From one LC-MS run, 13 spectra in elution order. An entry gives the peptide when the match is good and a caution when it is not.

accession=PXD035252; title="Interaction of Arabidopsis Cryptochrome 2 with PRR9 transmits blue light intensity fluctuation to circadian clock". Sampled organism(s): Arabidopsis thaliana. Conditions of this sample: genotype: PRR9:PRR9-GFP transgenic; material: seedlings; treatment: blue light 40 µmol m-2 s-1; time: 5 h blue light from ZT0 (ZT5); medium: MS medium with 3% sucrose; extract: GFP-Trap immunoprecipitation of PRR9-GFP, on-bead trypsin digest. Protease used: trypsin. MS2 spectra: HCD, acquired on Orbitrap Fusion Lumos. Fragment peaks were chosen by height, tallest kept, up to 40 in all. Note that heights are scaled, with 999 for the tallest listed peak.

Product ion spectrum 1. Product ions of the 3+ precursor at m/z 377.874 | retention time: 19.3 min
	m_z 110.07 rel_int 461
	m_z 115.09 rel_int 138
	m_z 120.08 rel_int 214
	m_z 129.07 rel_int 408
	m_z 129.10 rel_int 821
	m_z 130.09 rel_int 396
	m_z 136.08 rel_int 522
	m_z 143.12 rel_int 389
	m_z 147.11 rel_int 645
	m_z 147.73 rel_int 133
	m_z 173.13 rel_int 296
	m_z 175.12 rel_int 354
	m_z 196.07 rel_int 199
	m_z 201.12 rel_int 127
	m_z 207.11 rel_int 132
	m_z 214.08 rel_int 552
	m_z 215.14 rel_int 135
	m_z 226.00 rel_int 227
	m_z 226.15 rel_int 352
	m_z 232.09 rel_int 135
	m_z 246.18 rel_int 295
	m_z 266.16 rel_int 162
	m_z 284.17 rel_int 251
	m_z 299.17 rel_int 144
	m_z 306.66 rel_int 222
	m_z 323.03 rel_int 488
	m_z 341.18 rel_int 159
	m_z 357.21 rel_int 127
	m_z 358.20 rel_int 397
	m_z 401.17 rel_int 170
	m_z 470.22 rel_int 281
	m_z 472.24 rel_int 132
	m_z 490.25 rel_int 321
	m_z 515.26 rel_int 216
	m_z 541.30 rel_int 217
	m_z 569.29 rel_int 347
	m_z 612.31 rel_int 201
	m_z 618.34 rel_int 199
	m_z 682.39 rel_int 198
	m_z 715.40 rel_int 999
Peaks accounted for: 147.11 y1; 246.18 y2; 490.25 y4; 618.34 y5; 715.40 y6; 358.20 y6²⁺; 129.07 b2; 129.10 y1-H2O; 130.09 y1-NH3; 357.21 y3-H2O; 472.24 y4-H2O; 214.08 GSS-H2O internal; 232.09 GSS internal; 341.18 PKD internal; 470.22 PKDE internal; 569.29 PKDEV internal
Potential peptides: {"AGSSLPKDEVK as its M+1 isotope": "99%"}
Theoretical neutral mass: 1129.5979 Da; Share of listed intensity explained: 51%; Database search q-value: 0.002; Neutral mass: 1130.600 Da (M+1 peak)

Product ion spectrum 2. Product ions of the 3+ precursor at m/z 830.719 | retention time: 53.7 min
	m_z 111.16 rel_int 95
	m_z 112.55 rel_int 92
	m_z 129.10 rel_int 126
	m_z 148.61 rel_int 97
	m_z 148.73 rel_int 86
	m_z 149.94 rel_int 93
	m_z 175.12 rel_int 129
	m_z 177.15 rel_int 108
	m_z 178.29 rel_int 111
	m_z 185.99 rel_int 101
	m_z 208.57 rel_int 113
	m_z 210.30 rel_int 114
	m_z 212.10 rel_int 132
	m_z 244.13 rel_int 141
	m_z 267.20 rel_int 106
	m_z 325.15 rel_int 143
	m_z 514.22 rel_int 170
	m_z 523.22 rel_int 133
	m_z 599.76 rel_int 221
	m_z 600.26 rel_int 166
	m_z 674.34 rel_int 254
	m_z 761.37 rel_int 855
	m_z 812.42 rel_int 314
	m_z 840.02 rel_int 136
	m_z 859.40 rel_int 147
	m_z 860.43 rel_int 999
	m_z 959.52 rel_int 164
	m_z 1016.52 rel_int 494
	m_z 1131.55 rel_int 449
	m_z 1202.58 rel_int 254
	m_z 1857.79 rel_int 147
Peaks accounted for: 175.12 y1; 674.34 y5; 761.37 y6; 860.43 y7; 1016.52 y9; 1131.55 y10; 1202.58 y11; 599.76 b14-H2O²⁺; 244.13 ATA internal
Potential peptides: {"TGGGENKNDGGGATAADGVVSWQNAR as its M+1 isotope": "90%"}
Theoretical neutral mass: 2488.1327 Da; Share of listed intensity explained: 57%; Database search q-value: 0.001; Neutral mass: 2489.135 Da (M+1 peak)

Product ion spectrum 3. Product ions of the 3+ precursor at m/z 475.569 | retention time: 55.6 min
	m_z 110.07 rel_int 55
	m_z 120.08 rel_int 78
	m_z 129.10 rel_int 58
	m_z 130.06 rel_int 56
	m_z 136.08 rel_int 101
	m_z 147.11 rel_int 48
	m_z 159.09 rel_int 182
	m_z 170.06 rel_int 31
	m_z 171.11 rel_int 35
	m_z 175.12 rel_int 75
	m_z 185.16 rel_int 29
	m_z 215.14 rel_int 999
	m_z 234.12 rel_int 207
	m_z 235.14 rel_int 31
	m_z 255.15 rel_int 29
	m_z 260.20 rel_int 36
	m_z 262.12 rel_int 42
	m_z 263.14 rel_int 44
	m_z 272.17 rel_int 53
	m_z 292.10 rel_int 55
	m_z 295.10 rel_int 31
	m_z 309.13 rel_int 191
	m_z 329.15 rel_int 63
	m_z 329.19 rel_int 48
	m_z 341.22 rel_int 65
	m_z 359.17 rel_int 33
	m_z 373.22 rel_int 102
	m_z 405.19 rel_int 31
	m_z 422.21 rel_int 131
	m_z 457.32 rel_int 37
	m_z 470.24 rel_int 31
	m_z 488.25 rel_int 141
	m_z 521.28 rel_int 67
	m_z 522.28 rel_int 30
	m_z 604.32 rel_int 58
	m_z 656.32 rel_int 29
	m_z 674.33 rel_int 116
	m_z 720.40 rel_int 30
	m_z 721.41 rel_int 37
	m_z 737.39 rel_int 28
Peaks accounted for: 175.12 y1; 272.17 y2; 373.22 y3; 488.25 y4; 674.33 y5; 309.13 b2; 422.21 b3; 521.28 b4; 255.15 y2-NH3; 470.24 y4-H2O; 656.32 y5-H2O; 329.15 y5-NH3²⁺; 292.10 b2-NH3; 405.19 b3-NH3; 604.32 b5-H2O; 110.07 Imm-H; 159.09 Imm-W
Potential peptides: {"[+57.0215]-NHIVTEWDTPR": "45%", "NH[+57.0215]IVTEWDTPR": "30%"}
The site of the modification is ambiguous.
Neutral mass: 1423.685 Da

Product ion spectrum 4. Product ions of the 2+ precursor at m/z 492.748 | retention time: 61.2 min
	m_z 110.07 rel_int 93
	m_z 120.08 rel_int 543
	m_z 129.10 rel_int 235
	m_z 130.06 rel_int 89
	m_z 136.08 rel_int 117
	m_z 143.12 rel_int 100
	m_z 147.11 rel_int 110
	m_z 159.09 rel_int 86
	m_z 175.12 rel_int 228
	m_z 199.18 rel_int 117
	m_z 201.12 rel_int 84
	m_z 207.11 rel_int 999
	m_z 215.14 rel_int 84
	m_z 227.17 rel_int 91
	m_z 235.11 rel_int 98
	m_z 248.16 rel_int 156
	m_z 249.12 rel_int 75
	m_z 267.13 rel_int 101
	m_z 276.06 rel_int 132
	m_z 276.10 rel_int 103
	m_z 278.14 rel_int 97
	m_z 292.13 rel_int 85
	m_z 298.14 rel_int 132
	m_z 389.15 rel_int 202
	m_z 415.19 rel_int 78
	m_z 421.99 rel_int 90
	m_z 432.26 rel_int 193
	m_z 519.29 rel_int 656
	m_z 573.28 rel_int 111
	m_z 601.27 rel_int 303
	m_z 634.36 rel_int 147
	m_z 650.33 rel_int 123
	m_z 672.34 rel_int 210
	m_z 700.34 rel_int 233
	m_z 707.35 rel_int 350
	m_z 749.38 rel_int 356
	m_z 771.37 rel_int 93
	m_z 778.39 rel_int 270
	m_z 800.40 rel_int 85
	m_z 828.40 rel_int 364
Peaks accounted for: 147.11 y1; 248.16 y2; 634.36 y5; 749.38 y6; 235.11 b2; 129.10 y1-H2O; 207.11 a2; 389.15 DC[+57.0215]L internal; 120.08 Imm-F
Potential peptides: {"SFDC[+57.0215]LITK as its M+1 isotope": "65%"}
Neutral mass: 983.481 Da (M+1 peak)

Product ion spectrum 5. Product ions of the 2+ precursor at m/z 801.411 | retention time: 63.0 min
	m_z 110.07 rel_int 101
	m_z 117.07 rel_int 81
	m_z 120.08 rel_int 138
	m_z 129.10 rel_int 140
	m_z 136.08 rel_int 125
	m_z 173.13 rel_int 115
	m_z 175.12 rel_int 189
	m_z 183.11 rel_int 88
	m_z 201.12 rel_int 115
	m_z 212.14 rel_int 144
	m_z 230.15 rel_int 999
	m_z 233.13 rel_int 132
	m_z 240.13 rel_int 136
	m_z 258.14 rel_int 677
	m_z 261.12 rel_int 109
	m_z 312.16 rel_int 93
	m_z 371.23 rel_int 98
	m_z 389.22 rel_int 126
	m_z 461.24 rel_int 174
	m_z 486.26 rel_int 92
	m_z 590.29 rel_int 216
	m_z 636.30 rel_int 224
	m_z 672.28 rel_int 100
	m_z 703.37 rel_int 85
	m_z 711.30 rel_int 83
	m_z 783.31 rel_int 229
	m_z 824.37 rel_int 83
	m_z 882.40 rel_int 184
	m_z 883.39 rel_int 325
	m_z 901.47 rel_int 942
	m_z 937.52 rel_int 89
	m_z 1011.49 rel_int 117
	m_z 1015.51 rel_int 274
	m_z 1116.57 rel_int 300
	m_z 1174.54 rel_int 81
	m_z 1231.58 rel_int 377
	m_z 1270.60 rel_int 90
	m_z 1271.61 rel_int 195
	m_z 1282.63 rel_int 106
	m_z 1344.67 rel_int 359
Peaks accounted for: 175.12 y1; 461.24 y4; 590.29 y5; 703.37 y6; 901.47 y8; 1015.51 y9; 1116.57 y10; 1231.58 y11; 1344.67 y12; 258.14 b2; 371.23 b3; 486.26 b4; 240.13 b2-H2O; 117.07 a1; 230.15 a2
Potential peptides: {"[+57.0215]-SLLDTNPTIESQAR": "65%"}
Neutral mass: 1600.807 Da

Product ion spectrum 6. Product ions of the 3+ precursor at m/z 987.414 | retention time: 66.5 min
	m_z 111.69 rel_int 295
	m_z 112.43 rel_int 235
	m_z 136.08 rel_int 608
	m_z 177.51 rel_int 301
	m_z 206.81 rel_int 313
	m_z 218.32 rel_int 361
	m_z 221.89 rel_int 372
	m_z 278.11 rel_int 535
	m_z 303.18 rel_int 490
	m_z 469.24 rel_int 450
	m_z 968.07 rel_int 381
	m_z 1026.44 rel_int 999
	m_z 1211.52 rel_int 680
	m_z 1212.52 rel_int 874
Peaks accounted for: 303.18 y2; 1026.44 y8; 1211.52 y10; 278.11 b2; 136.08 Imm-Y; 1212.52 y10 isotope
Potential peptides: {"YNIC[+57.0215]GIDSSTDGGGSTYGQC[+57.0215]SNSQFQR as its M+1 isotope": "60%"}
Neutral mass: 2959.220 Da (M+1 peak)

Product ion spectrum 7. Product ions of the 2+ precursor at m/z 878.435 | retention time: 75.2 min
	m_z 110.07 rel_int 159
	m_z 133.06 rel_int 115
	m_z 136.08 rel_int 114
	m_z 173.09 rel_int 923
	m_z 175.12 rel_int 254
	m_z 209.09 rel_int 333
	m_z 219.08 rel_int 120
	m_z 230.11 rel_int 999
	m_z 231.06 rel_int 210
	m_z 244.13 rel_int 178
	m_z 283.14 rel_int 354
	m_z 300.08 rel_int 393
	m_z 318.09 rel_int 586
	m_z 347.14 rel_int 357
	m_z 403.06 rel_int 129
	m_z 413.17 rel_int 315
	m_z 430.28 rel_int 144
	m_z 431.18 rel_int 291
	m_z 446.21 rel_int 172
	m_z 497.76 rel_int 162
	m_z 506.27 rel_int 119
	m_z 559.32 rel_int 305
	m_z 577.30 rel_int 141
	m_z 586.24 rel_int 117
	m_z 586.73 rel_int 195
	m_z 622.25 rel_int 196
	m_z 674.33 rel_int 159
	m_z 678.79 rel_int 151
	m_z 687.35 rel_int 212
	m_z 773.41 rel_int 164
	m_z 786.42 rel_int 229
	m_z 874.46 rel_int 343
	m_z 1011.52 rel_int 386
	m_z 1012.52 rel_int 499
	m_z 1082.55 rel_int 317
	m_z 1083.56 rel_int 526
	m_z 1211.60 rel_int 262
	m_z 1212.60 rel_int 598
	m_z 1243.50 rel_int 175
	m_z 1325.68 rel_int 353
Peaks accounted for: 175.12 y1; 430.28 y4; 559.32 y5; 773.41 y7; 874.46 y8; 1011.52 y9; 506.27 y9²⁺; 1082.55 y10; 1211.60 y11; 231.06 b2; 318.09 b3; 431.18 b4; 300.08 b3-H2O; 413.17 b4-H2O; 110.07 Imm-H; 1012.52 y9 isotope; 1083.56 y10 isotope; 1212.60 y11 isotope
Potential peptides: {"DDSLIEAHTVDEALAR as its M+1 isotope": "99%"}
Theoretical neutral mass: 1753.8483 Da; Share of listed intensity explained: 50%; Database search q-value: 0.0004; Neutral mass: 1754.855 Da (M+1 peak)

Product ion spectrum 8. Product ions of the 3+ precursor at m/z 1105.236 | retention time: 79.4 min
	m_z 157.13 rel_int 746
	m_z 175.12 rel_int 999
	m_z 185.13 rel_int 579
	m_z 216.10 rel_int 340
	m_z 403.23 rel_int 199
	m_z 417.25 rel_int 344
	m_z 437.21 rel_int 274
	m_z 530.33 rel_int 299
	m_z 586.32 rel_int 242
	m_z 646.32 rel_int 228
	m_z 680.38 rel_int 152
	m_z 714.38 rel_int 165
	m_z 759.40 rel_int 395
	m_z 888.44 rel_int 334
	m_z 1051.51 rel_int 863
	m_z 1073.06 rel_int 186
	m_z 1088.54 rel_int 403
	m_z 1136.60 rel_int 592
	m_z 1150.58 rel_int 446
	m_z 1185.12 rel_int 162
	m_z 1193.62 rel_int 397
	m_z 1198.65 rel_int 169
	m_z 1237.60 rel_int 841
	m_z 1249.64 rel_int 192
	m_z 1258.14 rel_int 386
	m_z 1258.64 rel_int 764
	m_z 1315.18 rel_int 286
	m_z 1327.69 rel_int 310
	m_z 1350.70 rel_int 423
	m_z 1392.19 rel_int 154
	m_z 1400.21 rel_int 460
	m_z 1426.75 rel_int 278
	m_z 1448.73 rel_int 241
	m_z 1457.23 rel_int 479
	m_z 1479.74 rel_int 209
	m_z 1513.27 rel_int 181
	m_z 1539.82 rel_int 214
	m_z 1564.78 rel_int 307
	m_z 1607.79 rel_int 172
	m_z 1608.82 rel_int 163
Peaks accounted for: 175.12 y1; 403.23 y3; 646.32 y5; 759.40 y6; 888.44 y7; 1051.51 y8; 1150.58 y9; 1237.60 y10; 1350.70 y11; 1479.74 y12; 1607.79 y13; 1136.60 y19²⁺; 1193.62 y20²⁺; 1258.14 y21²⁺; 1400.21 y24²⁺; 1457.23 y25²⁺; 1564.78 y27²⁺; 185.13 b2; 1185.12 y20-NH3²⁺; 1249.64 y21-NH3²⁺; 1448.73 y25-NH3²⁺; 1073.06 b20-H2O²⁺; 157.13 a2; 216.10 SQ internal; 1258.64 y21²⁺ isotope
Potential peptides: {"ALSQNGNIENPRPSKVQELSVYEINELDR as its M+1 isotope": "99%"}
Theoretical neutral mass: 3311.6746 Da; Share of listed intensity explained: 75%; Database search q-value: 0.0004; Neutral mass: 3312.686 Da (M+1 peak)

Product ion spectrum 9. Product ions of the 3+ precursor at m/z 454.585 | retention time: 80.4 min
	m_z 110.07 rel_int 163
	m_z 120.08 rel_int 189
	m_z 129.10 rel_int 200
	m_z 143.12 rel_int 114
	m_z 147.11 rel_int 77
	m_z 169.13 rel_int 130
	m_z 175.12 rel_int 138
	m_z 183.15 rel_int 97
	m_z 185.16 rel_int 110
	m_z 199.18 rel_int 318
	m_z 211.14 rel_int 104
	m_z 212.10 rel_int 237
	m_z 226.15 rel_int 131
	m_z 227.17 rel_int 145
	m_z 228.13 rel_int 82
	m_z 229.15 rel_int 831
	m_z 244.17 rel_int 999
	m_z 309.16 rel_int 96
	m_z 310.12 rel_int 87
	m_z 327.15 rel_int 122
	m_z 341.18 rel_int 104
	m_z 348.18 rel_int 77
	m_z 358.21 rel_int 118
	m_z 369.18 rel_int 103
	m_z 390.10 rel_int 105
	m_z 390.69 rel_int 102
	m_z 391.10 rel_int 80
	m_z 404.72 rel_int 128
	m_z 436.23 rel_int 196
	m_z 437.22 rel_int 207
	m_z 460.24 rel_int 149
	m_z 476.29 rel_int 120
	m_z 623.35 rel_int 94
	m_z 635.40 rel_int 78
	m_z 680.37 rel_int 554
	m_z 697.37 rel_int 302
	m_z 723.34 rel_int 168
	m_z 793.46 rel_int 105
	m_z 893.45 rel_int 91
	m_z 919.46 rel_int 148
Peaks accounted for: 229.15 y2; 723.34 b6; 211.14 y2-H2O; 919.46 b8-H2O; 460.24 b8-H2O²⁺; 110.07 Imm-H; 120.08 Imm-F
Potential peptides: {"LMHHGFITPVPL": "60%"}
Neutral mass: 1360.733 Da

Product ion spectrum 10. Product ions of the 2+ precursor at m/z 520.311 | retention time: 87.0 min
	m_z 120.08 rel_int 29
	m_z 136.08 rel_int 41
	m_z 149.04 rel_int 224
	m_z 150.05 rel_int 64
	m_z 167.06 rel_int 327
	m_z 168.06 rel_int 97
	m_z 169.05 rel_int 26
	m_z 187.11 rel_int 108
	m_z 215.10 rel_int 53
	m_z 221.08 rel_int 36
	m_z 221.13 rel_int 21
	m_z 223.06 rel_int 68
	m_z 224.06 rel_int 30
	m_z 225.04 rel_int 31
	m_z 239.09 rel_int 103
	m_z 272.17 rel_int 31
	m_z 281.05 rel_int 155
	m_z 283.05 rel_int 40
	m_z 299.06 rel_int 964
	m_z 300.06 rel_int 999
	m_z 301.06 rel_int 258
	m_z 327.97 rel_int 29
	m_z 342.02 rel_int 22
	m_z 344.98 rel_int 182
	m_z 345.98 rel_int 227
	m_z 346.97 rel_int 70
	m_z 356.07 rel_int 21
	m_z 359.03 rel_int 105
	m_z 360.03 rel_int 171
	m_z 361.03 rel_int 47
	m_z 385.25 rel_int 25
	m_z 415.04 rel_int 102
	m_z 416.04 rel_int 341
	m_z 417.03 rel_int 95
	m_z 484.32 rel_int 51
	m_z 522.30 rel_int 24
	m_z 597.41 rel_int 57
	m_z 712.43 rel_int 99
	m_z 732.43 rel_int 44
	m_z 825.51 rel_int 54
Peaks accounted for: 272.17 y2; 385.25 y3; 484.32 y4; 597.41 y5; 712.43 y6; 825.51 y7; 215.10 b2; 187.11 a2
Potential peptides: {"DVIDLVIPR": "90%"}
Theoretical neutral mass: 1038.6073 Da; Share of listed intensity explained: 9%; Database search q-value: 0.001; Neutral mass: 1038.607 Da

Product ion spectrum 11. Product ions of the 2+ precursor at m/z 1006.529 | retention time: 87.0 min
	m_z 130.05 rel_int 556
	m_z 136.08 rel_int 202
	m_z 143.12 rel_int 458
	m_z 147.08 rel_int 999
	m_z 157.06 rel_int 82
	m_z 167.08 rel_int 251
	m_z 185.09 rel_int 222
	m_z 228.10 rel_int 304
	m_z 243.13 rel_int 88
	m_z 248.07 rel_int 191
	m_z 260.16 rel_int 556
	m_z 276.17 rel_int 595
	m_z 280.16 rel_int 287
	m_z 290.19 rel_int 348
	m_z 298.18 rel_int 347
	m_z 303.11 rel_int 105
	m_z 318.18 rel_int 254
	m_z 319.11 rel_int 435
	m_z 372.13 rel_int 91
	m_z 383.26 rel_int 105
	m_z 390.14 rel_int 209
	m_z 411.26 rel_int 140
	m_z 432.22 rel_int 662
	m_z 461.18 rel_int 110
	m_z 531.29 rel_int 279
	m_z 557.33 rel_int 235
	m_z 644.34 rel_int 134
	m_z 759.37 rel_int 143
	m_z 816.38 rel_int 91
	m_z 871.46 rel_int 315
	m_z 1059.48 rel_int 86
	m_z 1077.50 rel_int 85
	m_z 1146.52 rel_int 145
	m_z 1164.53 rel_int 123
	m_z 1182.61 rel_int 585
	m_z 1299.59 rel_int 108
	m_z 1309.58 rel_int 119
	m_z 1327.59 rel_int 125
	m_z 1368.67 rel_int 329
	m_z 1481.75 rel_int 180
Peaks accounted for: 276.17 y2; 644.34 y6; 871.46 y8; 1182.61 y11; 1368.67 y13; 1481.75 y14; 318.18 b2; 432.22 b3; 531.29 b4; 143.12 a1; 290.19 a2
Potential peptides: {"[+57.0215]-IFNVLGEPVDNLGPVDTR": "35%"}
Neutral mass: 2011.043 Da

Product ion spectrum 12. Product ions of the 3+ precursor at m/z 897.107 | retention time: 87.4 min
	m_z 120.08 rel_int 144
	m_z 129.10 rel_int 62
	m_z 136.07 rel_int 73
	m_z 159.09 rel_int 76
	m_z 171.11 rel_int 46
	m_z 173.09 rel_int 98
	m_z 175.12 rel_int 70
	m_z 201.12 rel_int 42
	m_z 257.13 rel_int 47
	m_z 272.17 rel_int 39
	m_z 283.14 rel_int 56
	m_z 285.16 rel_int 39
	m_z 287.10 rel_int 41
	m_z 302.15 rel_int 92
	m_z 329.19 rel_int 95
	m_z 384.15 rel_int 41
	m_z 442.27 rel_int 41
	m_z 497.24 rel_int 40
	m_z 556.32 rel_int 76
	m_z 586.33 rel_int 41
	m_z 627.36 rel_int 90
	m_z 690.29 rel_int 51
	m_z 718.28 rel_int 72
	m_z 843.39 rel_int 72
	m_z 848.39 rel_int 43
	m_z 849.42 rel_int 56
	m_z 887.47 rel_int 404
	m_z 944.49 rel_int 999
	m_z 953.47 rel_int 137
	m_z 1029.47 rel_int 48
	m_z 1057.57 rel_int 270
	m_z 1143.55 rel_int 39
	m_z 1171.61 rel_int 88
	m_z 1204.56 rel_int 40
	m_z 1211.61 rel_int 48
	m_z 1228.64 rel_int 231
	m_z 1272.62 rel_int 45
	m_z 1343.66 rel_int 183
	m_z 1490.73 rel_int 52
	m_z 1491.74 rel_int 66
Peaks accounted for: 175.12 y1; 953.47 y9; 843.39 b8; 1029.47 b9; 120.08 Imm-F; 159.09 Imm-W
Potential peptides: {"RGADSLENWLC[+57.0215]INGFPATSIHGDR as its M+3 isotope": "45%", "RGADSLENWLC[+57.0215]IN[+0.9840]GFPATSIHGDR as its M+2 isotope": "15%", "LYMEARPMEEGLAEAIDDGRIGPR": "15%"}
Neutral mass: 2688.299 Da (M+3 peak)

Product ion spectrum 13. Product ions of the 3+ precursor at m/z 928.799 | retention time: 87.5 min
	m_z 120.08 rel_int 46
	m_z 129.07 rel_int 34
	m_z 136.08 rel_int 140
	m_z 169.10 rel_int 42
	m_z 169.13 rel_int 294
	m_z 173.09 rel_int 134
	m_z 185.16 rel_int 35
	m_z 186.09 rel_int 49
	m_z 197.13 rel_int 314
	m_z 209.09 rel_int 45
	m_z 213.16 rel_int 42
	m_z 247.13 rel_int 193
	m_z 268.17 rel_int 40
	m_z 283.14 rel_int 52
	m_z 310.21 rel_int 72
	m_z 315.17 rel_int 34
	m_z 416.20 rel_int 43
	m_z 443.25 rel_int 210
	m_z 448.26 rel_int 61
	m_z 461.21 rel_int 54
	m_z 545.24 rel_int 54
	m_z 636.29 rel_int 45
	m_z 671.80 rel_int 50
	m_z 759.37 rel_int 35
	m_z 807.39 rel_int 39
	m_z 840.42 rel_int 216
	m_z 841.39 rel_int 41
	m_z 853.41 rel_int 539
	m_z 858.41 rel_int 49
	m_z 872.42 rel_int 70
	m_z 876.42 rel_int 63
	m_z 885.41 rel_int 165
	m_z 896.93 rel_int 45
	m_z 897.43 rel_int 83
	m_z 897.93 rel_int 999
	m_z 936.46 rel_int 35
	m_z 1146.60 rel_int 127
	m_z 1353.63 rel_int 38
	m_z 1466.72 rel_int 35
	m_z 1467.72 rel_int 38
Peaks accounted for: 247.13 y2; 443.25 y4; 129.07 b2; 461.21 b5; 876.42 b9; 545.24 b6-NH3; 858.41 b9-H2O; 1466.72 b14-H2O; 120.08 Imm-F; 136.08 Imm-Y; 1467.72 b14-H2O isotope
Potential peptides: {"GAANFTSQVIIMNHPGQIGNGYAPVLD": "60%"}
Neutral mass: 2783.375 Da